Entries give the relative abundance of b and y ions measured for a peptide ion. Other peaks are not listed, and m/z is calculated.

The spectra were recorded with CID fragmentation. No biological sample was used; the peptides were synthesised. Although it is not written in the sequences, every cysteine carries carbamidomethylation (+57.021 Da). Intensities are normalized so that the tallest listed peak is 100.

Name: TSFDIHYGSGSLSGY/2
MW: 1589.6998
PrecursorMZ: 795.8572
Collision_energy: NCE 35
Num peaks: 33
239.103 7 y2
326.135 33 y3
336.155 3 b3
432.698 1 b7^2+
439.219 13 y4
451.182 27 b4
504.725 1 b9^2+
526.251 8 y5
564.266 16 b5
570.770 3 y11^2+
576.751 9 b11^2+
583.272 15 y6
628.283 2 y12^2+
633.293 15 b12^2+
670.304 18 y7
676.810 70 b13^2+
701.325 89 b6
705.320 56 b14^2+
727.326 27 y8
745.333 9 y14^2+
864.389 32 b7
890.389 41 y9
921.410 26 b8
1008.442 29 b9
1027.448 72 y10
1065.464 23 b10
1140.532 46 y11
1152.496 39 b11
1255.559 34 y12
1265.580 100 b12
1352.612 25 b13
1402.627 14 y13
1409.633 6 b14

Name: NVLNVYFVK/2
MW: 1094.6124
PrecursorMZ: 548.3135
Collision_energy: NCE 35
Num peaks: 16
214.119 19 b2
246.181 1 y2
327.203 10 b3
328.194 1 y5^2+
393.250 6 y3
441.246 3 b4
441.758 2 y7^2+
491.292 2 y8^2+
540.314 5 b5
556.313 10 y4
655.381 6 y5
703.377 3 b6
769.424 27 y6
850.446 1 b7
882.508 100 y7
949.514 4 b8

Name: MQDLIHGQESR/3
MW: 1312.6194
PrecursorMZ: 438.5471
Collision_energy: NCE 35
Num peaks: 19
175.119 1 y1
260.106 14 b2
262.151 11 y2
357.170 13 y6^2+
369.684 4 b6^2+
375.133 4 b3
391.194 2 y3
398.195 1 b7^2+
413.712 7 y7^2+
462.224 2 b8^2+
470.254 11 y8^2+
488.217 2 b4
519.252 6 y4
526.745 7 b9^2+
527.767 100 y9^2+
576.274 12 y5
591.797 45 y10^2+
601.301 2 b5
713.333 5 y6

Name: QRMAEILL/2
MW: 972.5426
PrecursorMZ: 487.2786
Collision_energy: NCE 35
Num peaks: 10
245.186 13 y2
285.167 1 b2
358.270 4 y3
365.189 13 b6^2+
416.207 1 b3
421.731 100 b7^2+
423.249 2 y7^2+
616.287 6 b5
729.371 35 b6
842.455 15 b7

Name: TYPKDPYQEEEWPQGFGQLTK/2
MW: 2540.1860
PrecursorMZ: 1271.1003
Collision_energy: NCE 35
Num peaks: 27
546.325 3 y5
605.293 8 b5
693.393 2 y6
750.414 6 y7
878.473 1 y8
968.957 5 y16^2+
975.526 48 y9
993.468 2 b8
1026.952 2 b17^2+
1090.982 1 b18^2+
1122.510 3 b9
1139.045 100 y19^2+
1147.524 1 b19^2+
1161.605 18 y10
1198.047 1 b20^2+
1220.576 3 y20^2+
1251.553 2 b10
1290.648 5 y11
1380.595 7 b11
1419.690 7 y12
1548.733 8 y13
1566.675 20 b12
1676.792 2 y14
1791.786 3 b14
1839.855 1 y15
1936.908 30 y16
1995.876 3 b16

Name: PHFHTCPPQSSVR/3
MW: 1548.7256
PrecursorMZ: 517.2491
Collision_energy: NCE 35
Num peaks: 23
175.119 1 y1
235.119 10 b2
310.651 2 b5^2+
337.185 7 y6^2+
361.219 2 y3
382.187 12 b3
385.711 100 y7^2+
390.666 23 b6^2+
439.192 12 b7^2+
448.251 11 y4
465.727 8 y8^2+
487.719 11 b8^2+
551.748 8 b9^2+
576.310 8 y5
584.780 4 y10^2+
595.264 2 b10^2+
620.294 3 b5
658.314 23 y11^2+
673.363 19 y6
726.844 7 y12^2+
770.416 37 y7
780.325 32 b6
930.446 2 y8

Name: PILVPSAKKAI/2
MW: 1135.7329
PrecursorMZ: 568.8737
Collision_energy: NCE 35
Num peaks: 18
211.144 19 b2
324.228 45 b3
331.234 4 y3
357.729 6 y7^2+
423.297 34 b4
459.329 2 y4
463.805 9 y9^2+
467.808 7 b9^2+
503.326 28 b10^2+
520.349 4 b5
530.366 2 y5
617.398 2 y6
678.419 1 b7
714.451 100 y7
806.513 3 b8
813.519 16 y8
926.603 20 y9
934.608 3 b9

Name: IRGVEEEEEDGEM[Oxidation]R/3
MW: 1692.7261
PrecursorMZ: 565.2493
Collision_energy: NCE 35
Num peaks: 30
175.119 3 y1
254.613 2 y4^2+
270.192 3 b2
312.126 11 y5^2+
322.154 16 y2
342.687 5 b6^2+
376.648 16 y6^2+
407.209 25 b7^2+
426.282 14 b4
441.169 15 y7^2+
451.197 14 y3
471.730 67 b8^2+
505.690 9 y8^2+
508.218 59 y4
536.251 80 b9^2+
555.325 17 b5
593.765 62 b10^2+
622.276 12 b11^2+
623.245 100 y5
634.733 2 y10^2+
684.367 29 b6
686.797 24 b12^2+
712.778 2 y12^2+
752.288 61 y6
760.315 20 b13^2+
813.410 38 b7
881.331 16 y7
942.453 24 b8
1010.373 1 y8
1071.495 5 b9

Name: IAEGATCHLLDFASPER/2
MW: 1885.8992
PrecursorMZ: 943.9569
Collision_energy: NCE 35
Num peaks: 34
314.171 2 b3
401.214 14 y3
488.246 20 y4
543.277 1 b6
559.283 13 y5
592.807 3 y10^2+
672.822 3 y11^2+
703.308 2 b7
706.352 100 y6
723.346 11 y12^2+
743.853 2 b14^2+
758.864 5 y13^2+
787.375 48 y14^2+
792.380 1 b15^2+
821.379 38 y7
840.367 22 b8
851.896 31 y15^2+
856.901 1 b16^2+
887.415 24 y16^2+
934.463 86 y8
953.451 16 b9
1047.547 36 y9
1066.535 27 b10
1181.562 75 b11
1184.606 42 y10
1328.630 12 b12
1344.636 29 y11
1399.667 28 b13
1445.684 24 y12
1486.699 14 b14
1516.721 3 y13
1573.743 5 y14
1702.785 2 y15
1712.795 6 b16

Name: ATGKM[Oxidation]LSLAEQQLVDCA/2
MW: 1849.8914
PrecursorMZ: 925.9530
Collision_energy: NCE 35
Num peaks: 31
358.208 3 b4
365.113 31 y3
464.181 19 y4
505.244 5 b5
509.766 2 b10^2+
573.795 2 b11^2+
577.265 26 y5
618.328 37 b6
637.824 11 b12^2+
694.366 20 b13^2+
705.324 58 y6
743.900 35 b14^2+
801.414 51 b15^2+
811.400 16 y14^2+
818.444 93 b8
833.382 92 y7
839.911 19 y15^2+
881.429 100 b16^2+
889.481 81 b9
890.434 74 y16^2+
962.425 34 y8
1018.524 50 b10
1033.462 65 y9
1146.582 68 b11
1233.578 40 y11
1274.641 43 b12
1346.662 7 y12
1387.725 42 b13
1486.793 88 b14
1493.697 5 y13
1601.820 19 b15

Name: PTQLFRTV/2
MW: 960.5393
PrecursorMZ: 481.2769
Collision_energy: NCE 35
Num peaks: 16
199.108 26 b2
219.134 8 y2
327.166 28 b3
372.214 14 b6^2+
375.235 26 y3
382.227 4 y6^2+
422.737 26 b7^2+
432.751 12 y7^2+
440.250 28 b4
522.303 72 y4
587.319 8 b5
635.388 70 y5
743.420 10 b6
763.446 100 y6
844.468 4 b7
864.494 22 y7

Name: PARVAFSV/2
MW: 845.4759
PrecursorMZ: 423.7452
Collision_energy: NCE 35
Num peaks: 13
169.097 3 b2
205.118 53 y2
248.156 5 b5^2+
321.690 21 b6^2+
325.198 17 b3
352.187 15 y3
365.206 83 b7^2+
495.304 46 b5
522.292 4 y5
642.372 100 b6
678.393 11 y6
729.404 63 b7
749.430 7 y7